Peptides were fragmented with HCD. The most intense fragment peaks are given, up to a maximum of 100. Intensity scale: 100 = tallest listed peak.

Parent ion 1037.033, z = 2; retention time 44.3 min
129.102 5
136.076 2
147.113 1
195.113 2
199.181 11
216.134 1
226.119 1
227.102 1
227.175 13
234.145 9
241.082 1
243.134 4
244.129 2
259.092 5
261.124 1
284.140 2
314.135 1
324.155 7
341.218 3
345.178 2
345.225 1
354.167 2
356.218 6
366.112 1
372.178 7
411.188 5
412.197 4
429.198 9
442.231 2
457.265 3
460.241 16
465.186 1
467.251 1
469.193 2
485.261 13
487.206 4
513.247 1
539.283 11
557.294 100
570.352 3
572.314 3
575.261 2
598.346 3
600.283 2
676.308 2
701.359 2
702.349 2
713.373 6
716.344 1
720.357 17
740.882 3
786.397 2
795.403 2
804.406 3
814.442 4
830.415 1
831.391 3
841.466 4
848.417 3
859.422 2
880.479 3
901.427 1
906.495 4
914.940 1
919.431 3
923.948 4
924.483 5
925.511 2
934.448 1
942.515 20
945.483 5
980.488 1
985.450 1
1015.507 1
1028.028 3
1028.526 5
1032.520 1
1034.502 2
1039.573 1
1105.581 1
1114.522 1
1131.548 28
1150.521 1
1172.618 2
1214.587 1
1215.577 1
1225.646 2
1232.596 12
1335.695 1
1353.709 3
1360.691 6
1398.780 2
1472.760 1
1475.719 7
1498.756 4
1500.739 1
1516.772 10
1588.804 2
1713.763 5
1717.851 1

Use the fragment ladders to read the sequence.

Precursor m/z 1037.033, charge 2+, neutral mass 2072.051 Da.

In the y series, reading runs from the C-terminus and begins at water plus a proton (19.018):
y1 147.113: +128.095 = K
y2 234.145: +87.032 = S
y4 460.241: +226.096 = a gap that may be E + P (this step gives no order)
y5 557.294: +97.053 = P
y6 720.357: +163.063 = Y
y7 848.417: +128.060 = Q
y8 1034.502: +186.085 = W
y9 1131.548: +97.046 = P
y10 1232.596: +101.048 = T
y11 1360.691: +128.095 = K
y12 1475.719: +115.028 = D
y13 1588.804: +113.085 = L/I
y14 1717.851: +129.047 = E
Beyond the last y ion, up to the whole peptide (MH+): 355.21 = an open gap

b ions: N-terminus first, starting mass one proton (1.007):
b2 227.175: +226.168 = a mass that would fit L/I + L/I
b3 356.218: +129.043 = E
b4 485.261: +129.043 = E
b5 598.346: +113.085 = L/I
b6 713.373: +115.027 = D
b7 841.466: +128.093 = K
b8 942.515: +101.049 = T
b9 1039.573: +97.058 = P
b10 1225.646: +186.073 = W
b11 1353.709: +128.063 = Q
b12 1516.772: +163.063 = Y

Sequence with mass gaps: (226.168 Da)EELDKTPWQYP(226.096 Da)SK. L stands for leucine or isoleucine, which have the same mass.

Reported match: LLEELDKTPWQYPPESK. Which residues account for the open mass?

226.168: LL, 226.168 by calculation
226.096: PE, 226.095 by calculation
Total: 2072.047 Da calculated, 2072.051 Da from the precursor.

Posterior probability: 99%
Fragment ions: y1-H2O at 129.102, imm. Y at 136.076, y1 at 147.113, int(PP) at 195.113, a2 at 199.181, y2-H2O at 216.134, int(PE) at 227.102, b2 at 227.175, y2 at 234.145, int(EE-H2O) at 241.082, int(LE) at 243.134, int(DK) at 244.129, int(EE) at 259.092, int(YP) at 261.124, int(PW) at 284.140, int(PES) at 314.135, int(PPE) at 324.155, y3-H2O at 345.178, int(LEE-H2O) at 354.167, b3 at 356.218, int(LEE) at 372.178, int(PPES) at 411.188, int(PWQ) at 412.197, y4-H2O at 442.231, a4 at 457.265, y4 at 460.241, b4-H2O at 467.251, b4 at 485.261, int(EELD) at 487.206, int(TPWQ) at 513.247, y5-H2O at 539.283, y5 at 557.294, a5 at 570.352, int(PWQY) at 575.261, b5 at 598.346, y6-H2O at 702.349, b6 at 713.373, y6 at 720.357, y13-NH3++ at 786.397, y7-NH3 at 831.391, b7 at 841.466, y7 at 848.417, y14++ at 859.422, y15-H2O++ at 914.940, y15++ at 923.948, b8 at 942.515, y16++ at 980.488, precursor-H2O++ at 1028.028, precursor-NH3++ at 1028.526, y8 at 1034.502, b9 at 1039.573, y9-NH3 at 1114.522, y9 at 1131.548, y10-H2O at 1214.587, y10-NH3 at 1215.577, b10 at 1225.646, y10 at 1232.596, b11-H2O at 1335.695, b11 at 1353.709, y11 at 1360.691, y12 at 1475.719, b12-H2O at 1498.756, b12 at 1516.772, y13 at 1588.804, y14 at 1717.851